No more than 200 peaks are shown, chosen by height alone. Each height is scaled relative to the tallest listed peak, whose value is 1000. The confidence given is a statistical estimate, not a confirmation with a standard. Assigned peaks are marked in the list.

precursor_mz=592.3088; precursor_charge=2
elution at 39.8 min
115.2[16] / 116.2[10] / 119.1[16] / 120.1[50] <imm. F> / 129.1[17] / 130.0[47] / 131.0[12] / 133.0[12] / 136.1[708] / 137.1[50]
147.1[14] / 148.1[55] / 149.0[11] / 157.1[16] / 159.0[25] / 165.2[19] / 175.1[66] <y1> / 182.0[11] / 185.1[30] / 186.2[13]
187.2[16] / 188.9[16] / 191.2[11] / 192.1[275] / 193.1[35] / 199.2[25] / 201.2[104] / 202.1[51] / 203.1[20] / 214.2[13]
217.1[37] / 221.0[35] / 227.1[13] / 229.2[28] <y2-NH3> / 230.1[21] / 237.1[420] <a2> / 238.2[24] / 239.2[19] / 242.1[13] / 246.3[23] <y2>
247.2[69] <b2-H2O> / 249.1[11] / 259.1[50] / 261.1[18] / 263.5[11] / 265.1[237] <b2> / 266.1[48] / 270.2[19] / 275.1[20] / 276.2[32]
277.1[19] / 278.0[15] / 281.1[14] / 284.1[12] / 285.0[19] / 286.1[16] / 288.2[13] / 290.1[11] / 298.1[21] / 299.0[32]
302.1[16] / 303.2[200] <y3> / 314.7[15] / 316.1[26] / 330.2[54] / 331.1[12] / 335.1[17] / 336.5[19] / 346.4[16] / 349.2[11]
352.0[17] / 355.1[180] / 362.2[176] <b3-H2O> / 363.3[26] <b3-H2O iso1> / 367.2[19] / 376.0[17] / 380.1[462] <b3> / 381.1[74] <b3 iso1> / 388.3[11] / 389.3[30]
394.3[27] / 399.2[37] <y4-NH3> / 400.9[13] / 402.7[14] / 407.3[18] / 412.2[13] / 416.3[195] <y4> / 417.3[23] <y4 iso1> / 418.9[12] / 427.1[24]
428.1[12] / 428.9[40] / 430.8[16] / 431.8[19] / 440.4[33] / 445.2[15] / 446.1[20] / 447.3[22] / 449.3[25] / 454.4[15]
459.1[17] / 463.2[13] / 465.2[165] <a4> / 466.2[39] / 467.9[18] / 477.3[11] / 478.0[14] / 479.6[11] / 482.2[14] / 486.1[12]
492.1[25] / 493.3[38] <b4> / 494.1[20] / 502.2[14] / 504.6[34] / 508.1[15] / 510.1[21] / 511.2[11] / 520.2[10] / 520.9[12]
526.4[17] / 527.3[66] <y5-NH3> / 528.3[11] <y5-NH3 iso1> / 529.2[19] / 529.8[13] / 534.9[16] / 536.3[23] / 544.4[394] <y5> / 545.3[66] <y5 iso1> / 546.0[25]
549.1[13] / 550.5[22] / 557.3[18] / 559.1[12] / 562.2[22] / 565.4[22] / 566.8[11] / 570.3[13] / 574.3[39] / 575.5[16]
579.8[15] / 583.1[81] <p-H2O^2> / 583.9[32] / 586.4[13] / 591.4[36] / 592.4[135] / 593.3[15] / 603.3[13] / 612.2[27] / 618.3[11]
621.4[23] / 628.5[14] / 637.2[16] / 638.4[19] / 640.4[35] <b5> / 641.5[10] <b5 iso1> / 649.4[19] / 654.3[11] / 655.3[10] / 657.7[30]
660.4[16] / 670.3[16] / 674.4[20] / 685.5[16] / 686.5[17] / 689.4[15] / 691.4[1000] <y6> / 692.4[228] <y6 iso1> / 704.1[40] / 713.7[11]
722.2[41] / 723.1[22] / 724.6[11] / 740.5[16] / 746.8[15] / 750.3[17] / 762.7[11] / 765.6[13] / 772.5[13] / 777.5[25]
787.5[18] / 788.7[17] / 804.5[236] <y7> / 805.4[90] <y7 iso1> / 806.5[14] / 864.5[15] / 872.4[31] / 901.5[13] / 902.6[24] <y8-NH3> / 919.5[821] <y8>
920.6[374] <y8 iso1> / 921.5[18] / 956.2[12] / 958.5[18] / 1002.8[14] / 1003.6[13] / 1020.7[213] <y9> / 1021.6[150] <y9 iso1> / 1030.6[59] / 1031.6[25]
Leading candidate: YTDIFQIGAR, probability 0.99
Modifications: none
Molecular formula: C54H82N14O16
Precursor error: -0.2 ppm
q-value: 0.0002
Protein: Phospho-2-dehydro-3-deoxyheptonate aldolase (Ccel_2071, B8I3Y3)
Protein's organism: Ruminiclostridium cellulolyticum
Measured neutral mass: 1182.603 Da

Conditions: Experimental condition: organism: Ruminiclostridium cellulolyticum + Desulfovibrio vulgaris + Methanospirillum hungatei + Methanosaeta concilii; strain: H10 + Hildenborough + JF-1 + GP6; material: cells (quad-culture cell pellet); medium: modified VM medium with 10 g/L cellulose. Protease: trypsin. Instrument = LTQ Orbitrap Elite; fragmentation = HCD. Fragments were measured at unit resolution, so match them within 0.5 m/z.